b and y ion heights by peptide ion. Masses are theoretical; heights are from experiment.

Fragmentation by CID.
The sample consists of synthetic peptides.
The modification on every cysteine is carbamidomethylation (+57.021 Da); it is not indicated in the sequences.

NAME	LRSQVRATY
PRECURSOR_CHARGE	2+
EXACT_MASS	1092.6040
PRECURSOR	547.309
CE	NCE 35
No.	mz	rel. int.	Ion
1	182.081	13.8	y1
2	243.145	0.4	b4^2+
3	270.192	22.1	b2
4	283.129	22.5	y2
5	354.166	2.5	y3
6	357.224	15.6	b3
7	369.201	0.8	y6^2+
8	370.730	68.8	b6^2+
9	406.248	14.3	b7^2+
10	412.717	3.7	y7^2+
11	456.772	37.1	b8^2+
12	485.283	11.7	b4
13	490.767	12.3	y8^2+
14	510.267	16.0	y4
15	584.352	22.2	b5
16	609.336	14.3	y5
17	737.394	14.5	y6
18	740.453	1.5	b6
19	811.490	12.4	b7
20	824.426	100.0	y7
21	912.537	0.6	b8
22	980.527	0.1	y8

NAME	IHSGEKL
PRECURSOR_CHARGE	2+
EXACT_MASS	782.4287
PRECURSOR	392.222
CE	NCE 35
No.	mz	rel. int.	Ion
1	132.102	3.5	y1
2	198.106	0.2	b4^2+
3	251.150	69.5	b2
4	260.197	5.5	y2
5	267.150	0.1	y5^2+
6	326.674	12.6	b6^2+
7	335.680	65.4	y6^2+
8	338.182	5.8	b3
9	389.239	0.1	y3
10	395.204	0.1	b4
11	446.261	7.8	y4
12	524.246	14.0	b5
13	533.293	100.0	y5
14	652.341	12.6	b6
15	670.352	17.9	y6

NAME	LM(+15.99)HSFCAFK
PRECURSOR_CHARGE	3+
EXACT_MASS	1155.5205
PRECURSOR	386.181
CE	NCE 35
No.	mz	rel. int.	Ion
1	147.113	4.1	y1
2	183.113	0.8	y3^2+
3	199.596	15.0	b3^2+
4	243.112	2.0	b4^2+
5	263.128	6.3	y4^2+
6	294.181	10.5	y2
7	316.647	9.3	b5^2+
8	336.662	5.2	y5^2+
9	365.218	100.0	y3
10	380.178	33.3	y6^2+
11	396.662	2.3	b6^2+
12	398.186	6.4	b3
13	432.181	4.2	b7^2+
14	448.708	12.7	y7^2+
15	485.218	3.2	b4
16	505.715	3.0	b8^2+
17	522.226	38.9	y8^2+
18	525.249	46.6	y4
19	632.286	2.5	b5
20	672.317	3.5	y5
21	759.349	3.5	y6
22	792.317	0.7	b6
23	863.354	2.7	b7
24	896.408	0.1	y7

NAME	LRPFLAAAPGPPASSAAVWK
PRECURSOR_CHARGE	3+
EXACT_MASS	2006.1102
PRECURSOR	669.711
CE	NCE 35
No.	mz	rel. int.	Ion
1	252.152	0.1	y4^2+
2	257.660	0.1	b4^2+
3	270.192	0.4	b2
4	314.202	0.3	b5^2+
5	331.187	1.1	y6^2+
6	333.192	2.0	y2
7	349.721	0.7	b6^2+
8	367.245	0.4	b3
9	385.240	5.4	b7^2+
10	410.222	0.2	y8^2+
11	420.758	23.4	b8^2+
12	432.261	0.5	y3
13	469.285	3.5	b9^2+
14	497.795	4.6	b10^2+
15	503.298	0.7	y4
16	507.274	14.3	y10^2+
17	514.314	0.7	b4
18	546.322	2.8	b11^2+
19	574.335	0.9	y5
20	584.311	100.0	y12^2+
21	594.848	0.7	b12^2+
22	619.830	7.8	y13^2+
23	627.398	2.8	b5
24	630.367	3.8	b13^2+
25	655.349	2.0	y14^2+
26	661.367	7.6	y6
27	690.867	0.5	y15^2+
28	698.435	1.5	b6
29	717.399	0.3	b15^2+
30	747.409	0.1	y16^2+
31	748.399	1.0	y7
32	752.917	0.5	b16^2+
33	769.472	5.8	b7
34	819.436	0.6	y8
35	820.943	0.6	y17^2+
36	837.970	2.8	b18^2+
37	840.509	41.2	b8
38	869.470	2.6	y18^2+
39	916.489	2.7	y9
40	931.010	0.9	b19^2+
41	937.562	0.1	b9
42	947.520	0.7	y19^2+
43	994.583	5.4	b10
44	1013.541	8.7	y10
45	1070.563	2.7	y11
46	1091.636	0.2	b11
47	1167.616	11.9	y12
48	1238.653	0.4	y13
49	1309.690	0.1	y14
50	1380.727	0.1	y15

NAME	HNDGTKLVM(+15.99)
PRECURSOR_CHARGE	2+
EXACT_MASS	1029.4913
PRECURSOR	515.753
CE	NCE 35
No.	mz	rel. int.	Ion
1	166.053	19.4	y1
2	212.582	0.4	b4^2+
3	252.109	15.0	b2
4	263.106	12.0	b5^2+
5	265.122	6.5	y2
6	304.178	0.1	y5^2+
7	327.154	0.5	b6^2+
8	367.136	8.9	b3
9	378.206	2.7	y3
10	383.696	4.3	b7^2+
11	390.202	0.8	y7^2+
12	424.158	10.5	b4
13	433.230	26.4	b8^2+
14	447.223	1.6	y8^2+
15	506.301	100.0	y4
16	525.205	7.0	b5
17	607.348	1.5	y5
18	653.300	8.6	b6
19	664.370	11.3	y6
20	766.384	4.3	b7
21	779.397	20.3	y7
22	865.453	31.0	b8
23	893.440	19.1	y8

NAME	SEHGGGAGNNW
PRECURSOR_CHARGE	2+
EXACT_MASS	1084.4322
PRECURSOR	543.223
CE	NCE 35
No.	mz	rel. int.	Ion
1	205.097	64.1	y1
2	217.082	4.4	b2
3	234.596	0.5	b5^2+
4	263.106	1.5	b6^2+
5	298.625	0.7	b7^2+
6	319.140	49.1	y2
7	327.136	2.2	b8^2+
8	354.141	12.4	b3
9	411.162	10.2	b4
10	433.183	25.0	y3
11	435.186	4.5	y9^2+
12	441.178	82.3	b10^2+
13	468.184	18.3	b5
14	490.204	18.4	y4
15	499.707	12.7	y10^2+
16	561.242	7.7	y5
17	596.242	55.6	b7
18	618.263	3.7	y6
19	653.264	28.9	b8
20	675.284	6.8	y7
21	732.306	10.7	y8
22	767.307	59.2	b9
23	869.365	6.6	y9
24	881.350	100.0	b10